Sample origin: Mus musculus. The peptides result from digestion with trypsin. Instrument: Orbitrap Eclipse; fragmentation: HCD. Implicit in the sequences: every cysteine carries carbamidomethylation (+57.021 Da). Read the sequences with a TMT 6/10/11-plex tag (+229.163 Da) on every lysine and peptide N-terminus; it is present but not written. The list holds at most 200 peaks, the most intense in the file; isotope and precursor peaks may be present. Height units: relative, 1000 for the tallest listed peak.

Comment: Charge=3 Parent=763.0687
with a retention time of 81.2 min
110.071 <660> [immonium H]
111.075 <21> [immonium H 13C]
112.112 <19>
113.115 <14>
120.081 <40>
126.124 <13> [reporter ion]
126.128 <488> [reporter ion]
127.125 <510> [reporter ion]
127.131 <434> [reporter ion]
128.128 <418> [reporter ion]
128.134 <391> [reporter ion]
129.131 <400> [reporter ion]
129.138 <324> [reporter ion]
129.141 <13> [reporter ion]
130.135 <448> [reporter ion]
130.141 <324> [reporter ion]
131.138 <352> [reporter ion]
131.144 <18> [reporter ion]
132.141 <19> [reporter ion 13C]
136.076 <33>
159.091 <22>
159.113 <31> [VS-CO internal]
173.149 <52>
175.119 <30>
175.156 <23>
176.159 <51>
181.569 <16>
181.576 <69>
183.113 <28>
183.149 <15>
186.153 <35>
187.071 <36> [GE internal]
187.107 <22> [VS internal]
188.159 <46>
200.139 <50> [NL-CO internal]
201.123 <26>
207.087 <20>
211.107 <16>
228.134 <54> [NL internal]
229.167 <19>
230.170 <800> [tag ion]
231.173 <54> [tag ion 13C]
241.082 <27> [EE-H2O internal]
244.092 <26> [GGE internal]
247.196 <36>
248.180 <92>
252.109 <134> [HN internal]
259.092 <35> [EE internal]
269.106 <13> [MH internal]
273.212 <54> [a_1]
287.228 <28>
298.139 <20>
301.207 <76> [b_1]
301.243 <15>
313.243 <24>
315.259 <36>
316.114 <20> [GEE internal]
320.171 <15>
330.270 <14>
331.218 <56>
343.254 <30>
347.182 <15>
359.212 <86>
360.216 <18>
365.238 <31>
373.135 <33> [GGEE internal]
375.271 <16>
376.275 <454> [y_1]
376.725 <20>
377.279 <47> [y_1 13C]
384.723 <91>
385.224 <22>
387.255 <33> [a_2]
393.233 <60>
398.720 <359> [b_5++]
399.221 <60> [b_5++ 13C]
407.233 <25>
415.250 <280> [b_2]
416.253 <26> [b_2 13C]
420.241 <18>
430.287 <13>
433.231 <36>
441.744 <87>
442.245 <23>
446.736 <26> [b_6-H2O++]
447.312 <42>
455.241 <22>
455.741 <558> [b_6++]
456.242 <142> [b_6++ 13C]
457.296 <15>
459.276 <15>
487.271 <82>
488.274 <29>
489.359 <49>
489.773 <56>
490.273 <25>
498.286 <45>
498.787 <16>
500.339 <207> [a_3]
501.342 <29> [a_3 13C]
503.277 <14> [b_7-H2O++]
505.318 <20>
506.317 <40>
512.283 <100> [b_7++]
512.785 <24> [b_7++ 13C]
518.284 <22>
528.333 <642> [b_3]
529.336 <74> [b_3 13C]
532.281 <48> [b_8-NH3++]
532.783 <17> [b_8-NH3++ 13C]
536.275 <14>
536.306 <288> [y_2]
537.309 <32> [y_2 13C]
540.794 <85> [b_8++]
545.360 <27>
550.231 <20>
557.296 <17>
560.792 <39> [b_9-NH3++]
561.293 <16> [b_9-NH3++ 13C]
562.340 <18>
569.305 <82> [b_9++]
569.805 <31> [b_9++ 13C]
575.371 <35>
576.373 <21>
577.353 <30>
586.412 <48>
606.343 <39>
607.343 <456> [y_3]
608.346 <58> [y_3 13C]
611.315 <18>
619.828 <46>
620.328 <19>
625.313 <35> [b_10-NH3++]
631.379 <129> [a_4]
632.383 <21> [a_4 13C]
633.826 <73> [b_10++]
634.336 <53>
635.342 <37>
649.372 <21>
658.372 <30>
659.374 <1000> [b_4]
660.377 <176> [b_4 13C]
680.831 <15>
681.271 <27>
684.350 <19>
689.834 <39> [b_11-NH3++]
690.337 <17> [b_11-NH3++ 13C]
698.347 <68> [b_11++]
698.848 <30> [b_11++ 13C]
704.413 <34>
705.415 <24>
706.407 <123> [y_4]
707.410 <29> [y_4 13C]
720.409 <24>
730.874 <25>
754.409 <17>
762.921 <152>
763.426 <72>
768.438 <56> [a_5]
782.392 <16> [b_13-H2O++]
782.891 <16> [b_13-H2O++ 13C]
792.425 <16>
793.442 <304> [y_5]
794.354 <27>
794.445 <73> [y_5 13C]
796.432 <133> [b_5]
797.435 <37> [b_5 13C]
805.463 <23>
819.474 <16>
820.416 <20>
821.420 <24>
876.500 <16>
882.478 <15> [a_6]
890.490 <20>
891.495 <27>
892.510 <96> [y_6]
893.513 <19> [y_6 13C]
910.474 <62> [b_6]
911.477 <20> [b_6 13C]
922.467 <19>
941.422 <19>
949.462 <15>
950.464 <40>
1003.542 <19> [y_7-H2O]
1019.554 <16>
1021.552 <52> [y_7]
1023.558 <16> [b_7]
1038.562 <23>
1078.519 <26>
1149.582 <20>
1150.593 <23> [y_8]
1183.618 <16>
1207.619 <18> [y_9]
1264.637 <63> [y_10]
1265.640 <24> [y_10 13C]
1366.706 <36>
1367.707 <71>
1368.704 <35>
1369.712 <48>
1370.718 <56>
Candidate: ANLMHNLGGEEVSVACK (0.99)
Bonds covered: 16 of 16
Organism: Mus musculus
Order not shown by the fragments: none
Likely also present: EQFWEQAK (2+), giving y_2 447.312, b_2 487.271, y_3 575.371, b_3 634.336, y_4 704.413, b_4 820.416, y_5 890.490, b_5 949.462